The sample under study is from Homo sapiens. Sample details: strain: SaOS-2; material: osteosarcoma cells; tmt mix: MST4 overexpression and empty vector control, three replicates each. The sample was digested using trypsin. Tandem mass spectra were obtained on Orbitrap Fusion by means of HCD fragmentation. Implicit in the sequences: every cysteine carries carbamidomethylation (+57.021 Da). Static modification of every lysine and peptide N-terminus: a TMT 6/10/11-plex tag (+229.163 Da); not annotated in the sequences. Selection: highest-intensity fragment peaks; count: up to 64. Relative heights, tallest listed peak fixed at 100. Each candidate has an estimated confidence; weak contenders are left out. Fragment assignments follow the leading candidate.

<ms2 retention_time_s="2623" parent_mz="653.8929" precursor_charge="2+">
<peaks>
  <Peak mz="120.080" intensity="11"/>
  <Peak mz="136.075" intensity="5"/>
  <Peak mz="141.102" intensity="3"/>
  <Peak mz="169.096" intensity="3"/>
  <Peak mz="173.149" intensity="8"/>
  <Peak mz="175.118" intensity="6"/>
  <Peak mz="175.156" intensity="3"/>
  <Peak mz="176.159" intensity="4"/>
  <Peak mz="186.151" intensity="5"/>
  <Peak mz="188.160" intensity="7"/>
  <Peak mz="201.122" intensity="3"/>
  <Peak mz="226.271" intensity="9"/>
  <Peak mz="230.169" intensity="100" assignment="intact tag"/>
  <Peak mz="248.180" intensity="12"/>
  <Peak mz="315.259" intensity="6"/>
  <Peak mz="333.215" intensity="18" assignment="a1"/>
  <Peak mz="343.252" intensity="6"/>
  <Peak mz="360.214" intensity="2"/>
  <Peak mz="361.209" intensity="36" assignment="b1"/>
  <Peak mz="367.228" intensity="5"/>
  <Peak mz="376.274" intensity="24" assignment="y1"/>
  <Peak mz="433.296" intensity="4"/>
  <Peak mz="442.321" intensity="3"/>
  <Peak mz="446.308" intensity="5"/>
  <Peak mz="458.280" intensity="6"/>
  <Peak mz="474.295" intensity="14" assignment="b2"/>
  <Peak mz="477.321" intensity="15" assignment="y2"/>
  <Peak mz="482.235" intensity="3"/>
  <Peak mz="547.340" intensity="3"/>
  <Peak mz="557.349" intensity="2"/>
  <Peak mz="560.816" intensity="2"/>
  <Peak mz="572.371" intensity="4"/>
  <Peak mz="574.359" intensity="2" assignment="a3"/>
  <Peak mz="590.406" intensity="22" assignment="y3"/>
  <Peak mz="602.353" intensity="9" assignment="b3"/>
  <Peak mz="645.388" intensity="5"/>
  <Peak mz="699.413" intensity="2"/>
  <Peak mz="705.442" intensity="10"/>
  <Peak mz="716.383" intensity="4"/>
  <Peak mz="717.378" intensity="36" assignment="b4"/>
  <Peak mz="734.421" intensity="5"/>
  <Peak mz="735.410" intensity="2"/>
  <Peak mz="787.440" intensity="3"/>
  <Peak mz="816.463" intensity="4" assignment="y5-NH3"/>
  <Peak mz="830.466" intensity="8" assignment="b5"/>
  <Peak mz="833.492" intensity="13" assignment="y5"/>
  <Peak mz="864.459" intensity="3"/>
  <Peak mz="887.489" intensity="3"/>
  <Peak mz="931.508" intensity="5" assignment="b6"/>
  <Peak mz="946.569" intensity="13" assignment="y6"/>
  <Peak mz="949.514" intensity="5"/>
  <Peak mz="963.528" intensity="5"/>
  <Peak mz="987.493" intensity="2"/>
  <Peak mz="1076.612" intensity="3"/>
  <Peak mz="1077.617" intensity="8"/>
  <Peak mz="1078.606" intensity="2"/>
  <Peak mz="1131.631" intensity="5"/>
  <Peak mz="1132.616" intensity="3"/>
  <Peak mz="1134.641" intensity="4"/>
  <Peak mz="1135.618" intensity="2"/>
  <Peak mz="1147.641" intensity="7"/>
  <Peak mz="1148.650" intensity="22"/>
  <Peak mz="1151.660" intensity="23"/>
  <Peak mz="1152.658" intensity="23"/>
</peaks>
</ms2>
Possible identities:
- MIQDLTK, 0.99
Error: -1.5 ppm | Bonds covered: 6 of 6 | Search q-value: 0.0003 | Protein match: Glutamine-dependent NAD(+) synthetase (NADSYN1, Q6IA69)